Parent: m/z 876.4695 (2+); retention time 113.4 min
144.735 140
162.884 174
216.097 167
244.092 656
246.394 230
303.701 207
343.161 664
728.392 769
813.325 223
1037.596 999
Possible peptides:
#1 DQVVC(+57.02)LPVLPSPVNSK (90%)
PTMs: carbamidomethylation on C5; Chemical formula: C77H130N20O24S; Calculated monoisotopic mass: 1750.9288 Da; Mass error: -2.5 ppm; Cleavages seen: 4 of 15
Assigned peaks: 728.39: y7, 1037.60: y10, 244.09: b2, 343.16: b3, 216.10: a2

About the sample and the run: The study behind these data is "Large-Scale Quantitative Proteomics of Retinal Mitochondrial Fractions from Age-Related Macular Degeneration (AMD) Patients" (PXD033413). Material from Homo sapiens was analysed. Sample conditions: material: retinal pigment epithelium, organelle-enriched fraction; clinical group: early AMD (Minnesota Grading System stage 2). Proteins were proteolysed with trypsin. Spectrometer: Orbitrap Fusion Lumos.